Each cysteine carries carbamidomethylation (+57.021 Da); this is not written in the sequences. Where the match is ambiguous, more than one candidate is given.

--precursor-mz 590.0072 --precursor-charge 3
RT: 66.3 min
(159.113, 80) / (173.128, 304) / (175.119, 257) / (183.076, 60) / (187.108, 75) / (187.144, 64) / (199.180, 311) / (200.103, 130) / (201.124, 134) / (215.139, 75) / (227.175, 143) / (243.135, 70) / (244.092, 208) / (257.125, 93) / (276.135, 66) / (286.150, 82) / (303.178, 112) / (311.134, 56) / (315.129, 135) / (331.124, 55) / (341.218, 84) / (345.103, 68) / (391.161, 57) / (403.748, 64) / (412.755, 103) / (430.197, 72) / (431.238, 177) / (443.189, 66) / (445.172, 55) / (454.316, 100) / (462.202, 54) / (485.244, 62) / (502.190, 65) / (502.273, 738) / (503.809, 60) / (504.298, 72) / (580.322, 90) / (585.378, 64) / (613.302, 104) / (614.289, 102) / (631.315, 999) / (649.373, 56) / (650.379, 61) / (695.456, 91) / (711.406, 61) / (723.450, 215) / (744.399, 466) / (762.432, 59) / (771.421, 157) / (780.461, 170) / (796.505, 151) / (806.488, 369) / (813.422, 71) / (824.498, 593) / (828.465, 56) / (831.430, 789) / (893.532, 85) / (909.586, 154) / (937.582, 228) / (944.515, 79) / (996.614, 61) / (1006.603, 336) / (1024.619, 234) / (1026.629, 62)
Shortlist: {"LLARPTATLSLEAQQR": 0.99}
Elemental formula: C76H134N24O24
Theoretical neutral mass: 1767.0003 Da
Bond coverage: 11 of 15
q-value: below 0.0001
Taxon: Cupriavidus metallidurans
Precursor neutral mass: 1767.000 Da
Peak labels: int(LS-CO) at 173.128 | y_1 at 175.119 | int(TL-CO) at 187.144 | a_2 at 199.180 | int(AQ) at 200.103 | int(LS) at 201.124 | int(TL) at 215.139 | b_2 at 227.175 | int(LE) at 243.135 | int(QQ) at 257.125 | y_2-NH3 at 286.150 | y_2 at 303.178 | b_8-H2O++ at 403.748 | b_8++ at 412.755 | y_3 at 431.238 | b_4 at 454.316 | y_4-NH3 at 485.244 | y_4 at 502.273 | b_10-H2O++ at 503.809 | b_10-NH3++ at 504.298 | y_5-H2O at 613.302 | y_5-NH3 at 614.289 | y_5 at 631.315 | a_7 at 695.456 | b_7 at 723.450 | y_6 at 744.399 | y_14++ at 771.421 | a_8 at 796.505 | b_8-H2O at 806.488 | y_7-H2O at 813.422 | b_8 at 824.498 | y_7 at 831.430 | a_9 at 909.586 | b_9 at 937.582 | y_8 at 944.515 | a_10 at 996.614 | b_10-H2O at 1006.603 | b_10 at 1024.619

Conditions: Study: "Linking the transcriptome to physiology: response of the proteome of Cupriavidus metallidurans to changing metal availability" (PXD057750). Organism: Cupriavidus metallidurans CH34. Sample conditions: medium: Tris-buffered mineral salt medium with sodium gluconate. The peptides result from digestion with trypsin. The spectra come from Orbitrap Exploris 480, and fragmentation was by HCD.